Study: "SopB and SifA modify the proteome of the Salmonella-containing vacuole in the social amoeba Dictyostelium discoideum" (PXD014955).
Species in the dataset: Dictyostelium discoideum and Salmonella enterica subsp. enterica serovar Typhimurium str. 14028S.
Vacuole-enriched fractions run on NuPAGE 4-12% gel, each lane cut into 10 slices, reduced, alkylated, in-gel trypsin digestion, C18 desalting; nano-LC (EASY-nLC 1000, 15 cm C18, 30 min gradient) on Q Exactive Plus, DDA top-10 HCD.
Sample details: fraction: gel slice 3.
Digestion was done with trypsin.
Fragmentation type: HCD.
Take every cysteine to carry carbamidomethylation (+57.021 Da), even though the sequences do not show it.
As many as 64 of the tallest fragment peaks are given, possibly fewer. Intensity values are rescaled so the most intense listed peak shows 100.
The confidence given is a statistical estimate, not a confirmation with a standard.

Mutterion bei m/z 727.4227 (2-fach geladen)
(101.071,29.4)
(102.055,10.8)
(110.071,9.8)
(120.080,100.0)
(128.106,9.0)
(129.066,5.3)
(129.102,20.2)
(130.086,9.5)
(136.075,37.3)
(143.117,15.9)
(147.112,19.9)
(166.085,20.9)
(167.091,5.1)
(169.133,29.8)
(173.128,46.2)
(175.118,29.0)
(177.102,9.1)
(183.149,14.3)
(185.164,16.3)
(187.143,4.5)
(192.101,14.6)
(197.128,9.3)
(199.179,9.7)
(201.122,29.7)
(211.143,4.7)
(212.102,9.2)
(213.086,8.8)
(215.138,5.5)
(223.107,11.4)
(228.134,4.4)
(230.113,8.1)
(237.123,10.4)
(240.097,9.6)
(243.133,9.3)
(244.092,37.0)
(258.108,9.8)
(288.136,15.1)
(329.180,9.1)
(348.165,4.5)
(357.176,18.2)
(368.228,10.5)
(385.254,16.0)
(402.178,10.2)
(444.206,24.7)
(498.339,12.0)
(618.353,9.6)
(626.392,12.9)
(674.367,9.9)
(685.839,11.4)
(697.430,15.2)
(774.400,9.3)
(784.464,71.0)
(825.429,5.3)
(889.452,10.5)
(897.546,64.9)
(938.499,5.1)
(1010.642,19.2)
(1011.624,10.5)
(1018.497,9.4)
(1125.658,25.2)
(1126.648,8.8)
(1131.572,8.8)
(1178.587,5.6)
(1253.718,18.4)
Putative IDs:
1. TVQDIISAQLPIR: 99%
Precursor mass error: +0.6 ppm; Matched intensity: 41%; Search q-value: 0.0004; Species: Dictyostelium discoideum; Measured neutral mass: 1452.831 Da; Order not fixed by the main ion series: T1-V2, P11-I12
Fragment annotation:
175.118  y1
385.254  y3
498.339  y4
626.392  y5
697.430  y6
784.464  y7
897.546  y8
1125.658  y10
1253.718  y11
201.122  b2
329.180  b3
444.206  b4
368.228  y3-NH3
618.353  y11-H2O^2
938.499  b9-H2O
173.128  a2
357.176  QDI internal
101.071  imm(Q)